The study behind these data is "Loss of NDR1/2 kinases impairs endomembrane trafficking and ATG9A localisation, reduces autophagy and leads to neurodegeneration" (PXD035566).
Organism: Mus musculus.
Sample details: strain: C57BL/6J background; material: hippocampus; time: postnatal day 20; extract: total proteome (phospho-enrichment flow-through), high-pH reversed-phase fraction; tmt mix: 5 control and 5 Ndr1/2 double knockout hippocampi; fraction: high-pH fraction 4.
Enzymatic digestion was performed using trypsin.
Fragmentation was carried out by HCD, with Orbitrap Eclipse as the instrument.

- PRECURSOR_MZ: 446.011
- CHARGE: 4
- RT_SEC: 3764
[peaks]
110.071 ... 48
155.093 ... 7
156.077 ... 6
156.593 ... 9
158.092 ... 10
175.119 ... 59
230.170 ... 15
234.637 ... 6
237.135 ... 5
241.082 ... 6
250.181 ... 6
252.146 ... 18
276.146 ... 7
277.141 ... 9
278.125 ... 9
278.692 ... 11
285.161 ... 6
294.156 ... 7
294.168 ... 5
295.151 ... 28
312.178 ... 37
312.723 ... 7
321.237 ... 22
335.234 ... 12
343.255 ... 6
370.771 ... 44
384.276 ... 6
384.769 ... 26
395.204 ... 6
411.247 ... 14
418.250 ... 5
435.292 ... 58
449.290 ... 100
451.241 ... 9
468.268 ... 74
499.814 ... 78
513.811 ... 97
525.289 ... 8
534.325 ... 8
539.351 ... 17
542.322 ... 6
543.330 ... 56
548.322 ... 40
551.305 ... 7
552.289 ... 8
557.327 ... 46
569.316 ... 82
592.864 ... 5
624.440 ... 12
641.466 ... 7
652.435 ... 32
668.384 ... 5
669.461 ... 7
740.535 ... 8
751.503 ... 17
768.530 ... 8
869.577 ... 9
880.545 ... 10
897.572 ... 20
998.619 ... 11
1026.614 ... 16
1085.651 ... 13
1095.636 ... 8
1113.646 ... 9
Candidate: (tmt)-IRGIVEESVTGVHR (0.99)
Modified residues: a TMT 6/10/11-plex tag on the N-terminus; Elemental formula: C74[13C]4H134N23[15N]O23; Monoisotopic mass: 1780.0158 Da; Explained intensity: 72%; Bond coverage: 13 of 13; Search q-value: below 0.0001; Source protein: S-adenosylhomocysteine hydrolase-like protein 1 (Ahcyl1, Q80SW1); Precursor neutral mass: 1780.015 Da
Explained peaks: 449.29: b_6++; 513.81: b_7++; 569.32: y_5; 468.27: y_4; 175.12: y_1; 110.07: imm(H); 557.33: b_8++; 548.32: b_8-H2O++; 312.18: y_2; 652.44: b_4-NH3; 295.15: y_2-NH3; 384.77: b_5++; 897.57: b_6; 751.50: b_5-NH3; 539.35: b_3-NH3; 1026.61: b_7; 230.17: intact tag; 411.25: y_3; 1085.65: a_8; 335.23: b_4++; 278.69: b_3++; 998.62: a_7; 880.55: b_6-NH3; 158.09: y_1-NH3; 869.58: a_6; 156.59: y_2++; 451.24: y_4-NH3; 1113.65: b_8; 740.54: a_5; 552.29: y_5-NH3; 768.53: b_5; 1095.64: b_8-H2O; 669.46: b_4; 294.16: internal GVH; 641.47: a_4; 551.31: y_5-H2O; 395.20: internal TGVH; 250.18: b_2++; 234.64: y_4++; 285.16: y_5++; 343.26: b_1; 294.17: y_2-H2O; 668.38: y_6; 237.14: internal VH